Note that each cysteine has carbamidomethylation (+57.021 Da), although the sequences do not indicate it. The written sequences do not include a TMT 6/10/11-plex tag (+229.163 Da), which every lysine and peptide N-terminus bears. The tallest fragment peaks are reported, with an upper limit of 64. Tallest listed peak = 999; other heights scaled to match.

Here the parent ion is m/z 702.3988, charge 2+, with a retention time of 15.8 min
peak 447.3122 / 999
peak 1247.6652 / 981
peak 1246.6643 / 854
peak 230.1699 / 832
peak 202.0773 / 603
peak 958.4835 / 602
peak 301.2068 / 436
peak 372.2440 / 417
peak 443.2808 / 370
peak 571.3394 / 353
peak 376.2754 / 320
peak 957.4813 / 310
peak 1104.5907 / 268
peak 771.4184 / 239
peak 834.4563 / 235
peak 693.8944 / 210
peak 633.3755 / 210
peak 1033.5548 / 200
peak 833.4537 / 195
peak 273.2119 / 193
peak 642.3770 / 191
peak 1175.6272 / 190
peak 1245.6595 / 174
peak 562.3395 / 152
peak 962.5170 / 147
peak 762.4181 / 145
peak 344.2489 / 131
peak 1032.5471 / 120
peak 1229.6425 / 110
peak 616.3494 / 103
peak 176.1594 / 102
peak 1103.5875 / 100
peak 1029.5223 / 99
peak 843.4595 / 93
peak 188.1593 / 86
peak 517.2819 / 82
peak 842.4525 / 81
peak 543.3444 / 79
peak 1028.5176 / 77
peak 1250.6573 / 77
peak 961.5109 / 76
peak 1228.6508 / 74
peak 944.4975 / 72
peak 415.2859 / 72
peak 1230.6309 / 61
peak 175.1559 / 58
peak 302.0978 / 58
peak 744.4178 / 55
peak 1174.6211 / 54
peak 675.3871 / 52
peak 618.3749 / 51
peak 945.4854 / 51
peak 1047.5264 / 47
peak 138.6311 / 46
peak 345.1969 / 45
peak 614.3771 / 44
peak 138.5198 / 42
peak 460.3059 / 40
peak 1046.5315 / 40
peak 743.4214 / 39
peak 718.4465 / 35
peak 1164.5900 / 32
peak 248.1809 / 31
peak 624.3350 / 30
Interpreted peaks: y2 at 447.3122, intact tag at 230.1699, b1 at 301.2068, b2 at 372.2440, b3 at 443.2808, b4 at 571.3394, y1 at 376.2754, b8 at 957.4813, b6 at 771.4184, y4 at 633.3755, y6 at 833.4537, a1 at 273.2119, b5 at 642.3770, y3 at 562.3395, y5 at 762.4181, a2 at 344.2489, y8 at 1032.5471, y4-NH3 at 616.3494, y9 at 1103.5875, b9 M+1 at 1029.5223, b7 at 842.4525, a4 at 543.3444, b9 at 1028.5176, y7 at 961.5109, a3 at 415.2859, a5 at 614.3771, a6 at 743.4214
Suggested sequence: AAAQAEADAK (prob. 0.99)
Molecular formula: C54[13C]8H104N14[15N]2O20 | Calculated mass: 1402.7822 Da | Share of listed intensity explained: 52% | Bond coverage: 9 of 9 | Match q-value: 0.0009 | Observed mass: 1402.783 Da | Termini: one end was not made by the enzyme

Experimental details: Organism of origin: Chryseobacterium sp. P567. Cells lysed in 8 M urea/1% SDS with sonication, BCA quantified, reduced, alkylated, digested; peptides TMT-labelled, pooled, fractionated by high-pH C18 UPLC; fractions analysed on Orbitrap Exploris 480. Conditions of this sample: strain: WX1; material: cells; time: 24 h; medium: doxycycline degradation medium. Enzyme used for proteolysis: trypsin. Setup: Orbitrap Exploris 480, HCD.